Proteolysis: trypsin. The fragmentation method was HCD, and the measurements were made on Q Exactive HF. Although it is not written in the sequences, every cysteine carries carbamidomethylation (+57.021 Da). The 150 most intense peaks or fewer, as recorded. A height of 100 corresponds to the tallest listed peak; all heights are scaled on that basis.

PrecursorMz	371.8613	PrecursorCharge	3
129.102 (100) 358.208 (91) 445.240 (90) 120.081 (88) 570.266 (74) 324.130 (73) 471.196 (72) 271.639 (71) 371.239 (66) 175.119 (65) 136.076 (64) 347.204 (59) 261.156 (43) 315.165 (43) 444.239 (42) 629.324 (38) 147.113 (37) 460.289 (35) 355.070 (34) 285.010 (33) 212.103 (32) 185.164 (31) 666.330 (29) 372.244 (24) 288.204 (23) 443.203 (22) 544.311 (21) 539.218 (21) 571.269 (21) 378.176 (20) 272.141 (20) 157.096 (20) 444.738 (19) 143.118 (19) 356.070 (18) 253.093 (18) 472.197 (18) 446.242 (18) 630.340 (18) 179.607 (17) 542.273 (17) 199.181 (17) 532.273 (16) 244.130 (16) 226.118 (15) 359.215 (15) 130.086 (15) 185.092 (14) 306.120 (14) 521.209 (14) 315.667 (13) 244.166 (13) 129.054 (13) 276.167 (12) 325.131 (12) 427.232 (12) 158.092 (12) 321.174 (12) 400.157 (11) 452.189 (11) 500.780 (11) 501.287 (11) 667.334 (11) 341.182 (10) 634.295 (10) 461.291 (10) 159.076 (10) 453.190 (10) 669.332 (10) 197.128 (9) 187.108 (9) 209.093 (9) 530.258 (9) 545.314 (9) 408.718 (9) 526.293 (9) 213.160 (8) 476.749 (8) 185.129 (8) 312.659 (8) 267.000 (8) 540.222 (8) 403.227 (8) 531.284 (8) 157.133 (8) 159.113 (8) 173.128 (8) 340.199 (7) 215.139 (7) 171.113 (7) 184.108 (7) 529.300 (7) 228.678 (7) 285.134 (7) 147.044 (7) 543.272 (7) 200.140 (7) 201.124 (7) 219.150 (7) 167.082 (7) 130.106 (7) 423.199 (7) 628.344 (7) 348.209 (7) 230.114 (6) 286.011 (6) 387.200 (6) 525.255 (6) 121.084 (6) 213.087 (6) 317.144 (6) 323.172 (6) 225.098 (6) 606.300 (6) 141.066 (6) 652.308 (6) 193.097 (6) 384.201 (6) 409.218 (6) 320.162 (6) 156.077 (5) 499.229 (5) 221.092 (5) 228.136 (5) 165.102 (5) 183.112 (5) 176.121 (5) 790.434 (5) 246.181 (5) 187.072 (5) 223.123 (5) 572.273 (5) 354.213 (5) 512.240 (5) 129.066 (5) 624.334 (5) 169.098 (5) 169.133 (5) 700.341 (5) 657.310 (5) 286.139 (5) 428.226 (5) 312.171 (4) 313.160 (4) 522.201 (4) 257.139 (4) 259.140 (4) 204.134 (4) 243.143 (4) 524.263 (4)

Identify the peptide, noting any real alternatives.
1) ADHFVVSPNK	0.99

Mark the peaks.
y1 at 147.113; y2 at 261.156; y3 at 358.208; y3^2 at 179.607; y4 at 445.240; y4^2 at 223.123; y5 at 544.311; b2 at 187.072; b3 at 324.130; b4 at 471.196; b5 at 570.266; b6 at 669.332; y1-18 at 129.102; y1-17 at 130.086; y2-18 at 243.143; y2-17 at 244.130; y3-18 at 340.199; y3-17 at 341.182; y4-18 at 427.232; y5-18 at 526.293; b3-18 at 306.120; a2 at 159.076; a4 at 443.203; a5 at 542.273; HFV internal at 384.201; DHFV internal at 499.229; F immonium at 120.081; F immonium M+1 at 121.084; y1-18 M+1 at 130.106; b3 M+1 at 325.131; y3 M+1 at 359.215; y4 M+1 at 446.242; b4 M+1 at 472.197; a5 M+1 at 543.272; y5 M+1 at 545.314; b5 M+1 at 571.269; b5 M+2 at 572.273

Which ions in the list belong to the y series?
y1, y2, y3, y4 and y5.

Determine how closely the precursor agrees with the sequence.
Error +0.5 ppm vs. calculated m/z 371.8611.

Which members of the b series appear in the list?
b2, b3, b4, b5 and b6.